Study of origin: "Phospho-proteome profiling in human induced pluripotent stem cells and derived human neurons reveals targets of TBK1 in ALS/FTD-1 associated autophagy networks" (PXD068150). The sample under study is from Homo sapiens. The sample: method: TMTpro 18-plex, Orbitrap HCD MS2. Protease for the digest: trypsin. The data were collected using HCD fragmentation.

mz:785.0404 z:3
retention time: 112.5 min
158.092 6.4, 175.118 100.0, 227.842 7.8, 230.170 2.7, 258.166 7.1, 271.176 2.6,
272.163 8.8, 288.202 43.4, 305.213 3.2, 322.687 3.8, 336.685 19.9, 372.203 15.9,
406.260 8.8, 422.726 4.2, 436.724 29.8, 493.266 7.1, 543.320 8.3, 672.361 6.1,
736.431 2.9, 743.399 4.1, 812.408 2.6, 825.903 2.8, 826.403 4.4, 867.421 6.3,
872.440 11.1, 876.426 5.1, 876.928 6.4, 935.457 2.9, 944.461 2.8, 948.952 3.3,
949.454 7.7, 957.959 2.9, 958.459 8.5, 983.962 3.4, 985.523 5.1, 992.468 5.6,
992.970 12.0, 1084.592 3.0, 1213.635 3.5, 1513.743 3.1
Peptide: [+304.2071]-THEAEIVEGENHTYC[+47.9847]IR
Reliability: 90%
Precursor error: +0.7 ppm | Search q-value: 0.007 | Protein match: Filamin-A (FLNA, P21333) | Position in protein: 2185-2201 | Species: Homo sapiens | Precursor neutral mass: 2352.099 Da | Stretches of unproven order: G9-N11
Explained peaks:
  158.092 y1-NH3
  175.118 y1
  271.176 y2-NH3
  272.163 b2++
  288.202 y2
  305.213 cleaved tag
  336.685 b3++
  372.203 b4++
  406.260 b1
  436.724 b5++
  493.266 b6++
  543.320 b2
  672.361 b3
  743.399 b4
  825.903 b12++
  826.403 b12++ iso1
  867.421 b13-H2O++
  872.440 b5
  876.426 b13++
  876.928 b13++ iso1
  948.952 b14-H2O++
  949.454 b14-NH3++
  957.959 b14++
  985.523 b6
  1084.592 b7
  1213.635 b8
  1513.743 b11